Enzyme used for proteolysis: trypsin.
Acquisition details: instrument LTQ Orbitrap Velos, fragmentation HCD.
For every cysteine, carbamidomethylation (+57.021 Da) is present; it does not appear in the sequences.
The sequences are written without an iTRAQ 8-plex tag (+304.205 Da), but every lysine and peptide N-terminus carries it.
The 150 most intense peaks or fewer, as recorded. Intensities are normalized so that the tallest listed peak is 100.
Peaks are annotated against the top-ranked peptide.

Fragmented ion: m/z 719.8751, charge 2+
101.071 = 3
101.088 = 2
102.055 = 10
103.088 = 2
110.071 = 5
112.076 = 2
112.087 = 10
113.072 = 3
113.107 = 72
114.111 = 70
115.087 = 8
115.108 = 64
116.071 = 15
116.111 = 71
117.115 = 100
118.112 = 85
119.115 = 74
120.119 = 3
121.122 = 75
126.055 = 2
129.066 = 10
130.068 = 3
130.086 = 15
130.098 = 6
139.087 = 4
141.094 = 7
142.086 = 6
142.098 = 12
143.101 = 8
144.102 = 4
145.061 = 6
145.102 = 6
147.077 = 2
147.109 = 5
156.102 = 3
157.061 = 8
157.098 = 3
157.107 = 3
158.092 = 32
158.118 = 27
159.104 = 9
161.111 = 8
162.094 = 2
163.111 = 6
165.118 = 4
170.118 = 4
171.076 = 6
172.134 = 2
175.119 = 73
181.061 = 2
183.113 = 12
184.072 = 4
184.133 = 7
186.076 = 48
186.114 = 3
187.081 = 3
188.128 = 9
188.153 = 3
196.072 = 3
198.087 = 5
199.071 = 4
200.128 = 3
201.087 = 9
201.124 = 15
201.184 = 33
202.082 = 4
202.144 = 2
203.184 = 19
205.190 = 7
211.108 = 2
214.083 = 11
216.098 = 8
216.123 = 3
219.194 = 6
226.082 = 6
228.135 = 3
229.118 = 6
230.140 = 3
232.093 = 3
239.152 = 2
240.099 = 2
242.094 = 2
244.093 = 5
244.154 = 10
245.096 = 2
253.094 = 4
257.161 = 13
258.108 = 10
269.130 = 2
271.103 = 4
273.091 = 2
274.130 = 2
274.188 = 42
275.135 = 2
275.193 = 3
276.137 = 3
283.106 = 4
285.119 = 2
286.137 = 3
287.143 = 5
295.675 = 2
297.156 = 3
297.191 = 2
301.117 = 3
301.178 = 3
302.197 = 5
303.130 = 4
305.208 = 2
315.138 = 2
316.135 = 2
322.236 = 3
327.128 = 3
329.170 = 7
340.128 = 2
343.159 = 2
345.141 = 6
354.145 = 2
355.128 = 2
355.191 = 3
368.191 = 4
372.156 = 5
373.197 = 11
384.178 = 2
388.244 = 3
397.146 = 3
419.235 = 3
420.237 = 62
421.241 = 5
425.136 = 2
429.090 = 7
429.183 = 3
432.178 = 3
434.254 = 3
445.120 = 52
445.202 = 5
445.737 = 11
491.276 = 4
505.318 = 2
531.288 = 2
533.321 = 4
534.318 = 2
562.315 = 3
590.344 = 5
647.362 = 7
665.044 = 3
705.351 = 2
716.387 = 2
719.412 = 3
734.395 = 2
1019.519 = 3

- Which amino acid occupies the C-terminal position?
  Arginine, symbol R.

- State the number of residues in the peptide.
  Number of residues: 12.

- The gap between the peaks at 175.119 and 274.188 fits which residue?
  Here the gap is 99.069, a match for valine (V) with its residue mass of 99.068.

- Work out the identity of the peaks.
  175.12 [y1], 274.19 [y2], 531.29 [y5], 705.35 [y7], 1019.52 [y11], 420.24 [b1], 533.32 [b2], 590.34 [b3], 647.36 [b4], 734.40 [b5], 157.11 [y1-18], 158.09 [y1-17], 257.16 [y2-17], 445.20 [y10-17(2+)], 716.39 [b5-18], 505.32 [a2], 184.07 [internal GGS-18], 198.09 [internal SGA-18], 202.08 [internal GGS], 214.08 [internal GSS-18], 216.10 [internal SGA], 228.14 [internal LGG], 232.09 [internal GSS], 240.10 [internal GAE-18], 258.11 [internal GAE], 303.13 [internal SSGA], 345.14 [internal SGAE], 102.06 [imm(E)], 112.09 [imm(R-17)], 305.21 [whole tag], 113.11 [reporter], 114.11 [reporter], 115.11 [reporter], 116.11 [reporter], 117.12 [reporter], 118.11 [reporter], 119.12 [reporter], 120.12 [reporter], 121.12 [reporter], 275.19 [y2 13C], 421.24 [b1 13C], 534.32 [b2 13C]

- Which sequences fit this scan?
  {"DLGGSSSGAEVR": "very high, 99%"}